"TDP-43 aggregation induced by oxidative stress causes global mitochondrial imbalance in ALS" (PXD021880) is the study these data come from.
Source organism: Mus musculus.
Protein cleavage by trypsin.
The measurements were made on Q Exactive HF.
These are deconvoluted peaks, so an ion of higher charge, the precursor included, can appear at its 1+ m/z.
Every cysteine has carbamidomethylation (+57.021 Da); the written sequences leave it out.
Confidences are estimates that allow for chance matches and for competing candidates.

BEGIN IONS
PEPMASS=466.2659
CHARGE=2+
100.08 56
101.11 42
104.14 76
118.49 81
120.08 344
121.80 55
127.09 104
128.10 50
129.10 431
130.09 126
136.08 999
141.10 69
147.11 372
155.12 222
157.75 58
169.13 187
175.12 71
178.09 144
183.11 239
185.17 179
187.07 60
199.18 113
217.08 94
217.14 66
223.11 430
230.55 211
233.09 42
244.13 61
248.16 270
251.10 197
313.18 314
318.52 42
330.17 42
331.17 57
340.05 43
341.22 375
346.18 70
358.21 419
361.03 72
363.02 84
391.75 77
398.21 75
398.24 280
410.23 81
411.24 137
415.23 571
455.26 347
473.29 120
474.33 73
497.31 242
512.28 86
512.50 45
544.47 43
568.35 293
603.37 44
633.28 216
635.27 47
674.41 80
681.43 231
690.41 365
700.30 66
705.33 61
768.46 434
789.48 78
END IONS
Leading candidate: YSLAVGPPK (almost certain, 99%)
Modified residues: none
Elemental formula: C44H70N10O12
Theoretical neutral mass: 930.5175 Da
Matched intensity: 41%
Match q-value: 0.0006
Protein match: Protein SPT2 homolog (Spty2d1, Q68FG3)
Position in protein: 23-31
Observed mass: 930.517 Da
Matched peaks: Imm-Y (136.08), y(8)+ (768.46), y(1)-H2O+ (129.10), a(2)+ (223.11), y(3)+ (341.22), y(1)+ (147.11), y(6)+ (568.35), y(4)+ (398.24), y(5)+ (497.31), y(7)+ (681.43), b(2)+ (251.10), y(1)-NH3+ (130.09), b(3)-H2O+ (346.18), Imm-K (101.11), b(2)-H2O+ (233.09)